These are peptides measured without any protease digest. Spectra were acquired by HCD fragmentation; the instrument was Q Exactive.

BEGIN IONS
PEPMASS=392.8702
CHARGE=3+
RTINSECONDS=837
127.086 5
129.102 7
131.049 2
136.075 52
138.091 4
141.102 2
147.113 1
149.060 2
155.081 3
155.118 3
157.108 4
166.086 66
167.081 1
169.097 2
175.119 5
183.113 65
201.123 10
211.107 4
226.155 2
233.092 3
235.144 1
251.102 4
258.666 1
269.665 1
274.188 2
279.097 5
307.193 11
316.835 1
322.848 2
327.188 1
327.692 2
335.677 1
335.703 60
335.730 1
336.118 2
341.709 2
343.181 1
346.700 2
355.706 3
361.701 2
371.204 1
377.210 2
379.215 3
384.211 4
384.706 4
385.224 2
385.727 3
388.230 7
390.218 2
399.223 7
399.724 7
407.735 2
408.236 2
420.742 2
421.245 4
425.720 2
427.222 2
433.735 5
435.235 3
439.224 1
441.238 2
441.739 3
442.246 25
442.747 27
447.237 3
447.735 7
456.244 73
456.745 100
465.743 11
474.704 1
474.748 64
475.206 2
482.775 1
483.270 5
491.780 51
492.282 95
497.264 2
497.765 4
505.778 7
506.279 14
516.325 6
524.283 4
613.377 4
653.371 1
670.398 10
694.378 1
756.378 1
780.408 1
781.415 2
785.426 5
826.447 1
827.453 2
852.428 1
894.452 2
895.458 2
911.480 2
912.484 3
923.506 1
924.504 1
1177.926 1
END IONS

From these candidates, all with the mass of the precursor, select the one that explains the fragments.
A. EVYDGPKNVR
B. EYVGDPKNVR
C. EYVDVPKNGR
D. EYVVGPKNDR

EVYDGPKNVR, listed as A.

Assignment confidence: 0.99
Marked peaks: y(1) (175.119), y(2) (274.188), y(3) (388.230), y(4) (516.325), y(4)(2+) (258.666), y(5) (613.377), y(5)(2+) (307.193), y(6) (670.398), y(6)(2+) (335.703), y(7) (785.426), y(8)(2+) (474.748), y(8)(3+) (316.835), y(9)(2+) (524.283), y(1)-H2O (157.108), y(3)-NH3 (371.204), y(6)-NH3 (653.371), y(6)-NH3(2+) (327.188), y(7)-H2O(2+) (384.211), y(7)-NH3(2+) (384.706), y(8)-H2O(2+) (465.743), b(2)-H2O (211.107), a(2) (201.123), internal YDG (336.118), Y immonium (136.075)